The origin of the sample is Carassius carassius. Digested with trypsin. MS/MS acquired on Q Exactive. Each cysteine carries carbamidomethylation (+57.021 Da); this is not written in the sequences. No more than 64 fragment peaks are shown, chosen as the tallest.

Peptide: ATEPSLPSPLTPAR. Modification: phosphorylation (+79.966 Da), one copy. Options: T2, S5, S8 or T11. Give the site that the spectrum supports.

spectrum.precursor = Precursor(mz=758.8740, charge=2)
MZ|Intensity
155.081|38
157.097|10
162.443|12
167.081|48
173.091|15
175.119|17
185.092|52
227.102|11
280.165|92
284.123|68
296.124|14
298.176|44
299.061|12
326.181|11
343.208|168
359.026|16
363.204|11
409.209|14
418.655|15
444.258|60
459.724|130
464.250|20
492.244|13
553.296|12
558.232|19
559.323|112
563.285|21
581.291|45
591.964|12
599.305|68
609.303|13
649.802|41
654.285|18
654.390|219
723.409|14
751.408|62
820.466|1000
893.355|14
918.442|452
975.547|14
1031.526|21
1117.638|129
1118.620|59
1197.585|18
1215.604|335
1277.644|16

Evidence: y(8)++ at 459.724, y(8) at 918.442 and y(9) at 1031.526. Fits S8. Does not fit S5. S8 accounts for y(4) at 444.258 and y(6) at 654.390, which T11 cannot do. For y(8)++ at 459.724, y(8) at 918.442 and y(11) at 1215.604, S8 gives a match and placement on T2 gives none. The modification is placed on S8, which gives ATEPSLPS[+79.9663]PLTPAR.

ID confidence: 0.99
Peak labels:
- 175.119: y(1)
- 343.208: y(3)
- 444.258: y(4)
- 654.390: y(6)
- 918.442: y(8)
- 459.724: y(8)++
- 1031.526: y(9)
- 1215.604: y(11)
- 173.091: b(2)
- 599.305: b(6)
- 326.181: y(3)-NH3
- 723.409: y(7)-H3PO4
- 820.466: y(8)-H3PO4
- 1117.638: y(11)-H3PO4
- 559.323: y(11)-H3PO4++
- 155.081: b(2)-H2O
- 284.123: b(3)-H2O
- 581.291: b(6)-H2O
- 157.097: internal PS-CO
- 167.081: internal PS-H2O
- 185.092: internal PS
- 227.102: internal EP
- 280.165: internal PSL-H2O
- 298.176: internal PSL